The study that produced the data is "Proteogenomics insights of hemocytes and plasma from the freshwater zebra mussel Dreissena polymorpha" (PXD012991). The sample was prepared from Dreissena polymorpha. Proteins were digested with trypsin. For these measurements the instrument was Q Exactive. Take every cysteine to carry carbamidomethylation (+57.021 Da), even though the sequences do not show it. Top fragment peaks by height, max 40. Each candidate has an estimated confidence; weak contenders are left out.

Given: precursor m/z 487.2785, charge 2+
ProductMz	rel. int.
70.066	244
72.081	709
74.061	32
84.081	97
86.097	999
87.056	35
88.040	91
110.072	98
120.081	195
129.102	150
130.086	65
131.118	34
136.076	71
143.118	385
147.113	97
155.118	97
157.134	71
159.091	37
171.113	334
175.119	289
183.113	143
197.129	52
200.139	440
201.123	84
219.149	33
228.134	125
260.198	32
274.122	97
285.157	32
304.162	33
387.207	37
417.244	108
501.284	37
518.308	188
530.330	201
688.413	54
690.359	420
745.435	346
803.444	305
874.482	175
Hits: {"VALCLLER": "99%"}
PTMs: only the fixed ones
Molecular formula: C42H76N12O12S
Precursor error: -0.2 ppm
Matched intensity: 58%
Cleavages seen: 7 of 7
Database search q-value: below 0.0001
Annotated peaks: y1 at 175.119; y2 at 304.162; y3 at 417.244; y4 at 530.330; y5 at 690.359; y6 at 803.444; y7 at 874.482; b2 at 171.113; a2 at 143.118; int(LC) at 274.122; int(LCL) at 387.207; immonium V at 72.081; immonium L/I at 86.097